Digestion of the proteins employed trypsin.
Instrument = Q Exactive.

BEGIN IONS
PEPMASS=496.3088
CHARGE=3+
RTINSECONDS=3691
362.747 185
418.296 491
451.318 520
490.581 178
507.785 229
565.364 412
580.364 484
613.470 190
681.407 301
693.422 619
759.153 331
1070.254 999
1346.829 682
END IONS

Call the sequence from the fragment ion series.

The precursor ion (m/z 496.3088, charge 3+) has a neutral mass of 1485.905 Da.

From the C-terminus, the y series, with water plus one proton (19.018) as its origin:
y1 451.318: +432.300 = K(+304.21)
y2 580.364: +129.046 = E
y3 681.407: +101.043 = T
Intact peptide (MH+) less the final y ion: 805.50 = a stretch that the mass alone does not identify

b ions read from the N-terminal end; the starting point is a proton (1.007):
b1 418.296: +417.289 = L/I with the terminal +304.21
b2 565.364: +147.068 = F
b3 693.422: +128.058 = Q

Given the precursor mass, the b ion at 693.422 and the y ion at 681.407 break bonds that are 113.09 apart: L/I

We match the spectrum to (tmtpro)-LFQLTEK(tmtpro), calculated mass 1485.905 Da. Caveat: nothing in these steps tells L from I.

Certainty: 0.99
Matched peaks: b1 (418.30), y1 (451.32), b2 (565.36), y2 (580.36), y3 (681.41), b3 (693.42)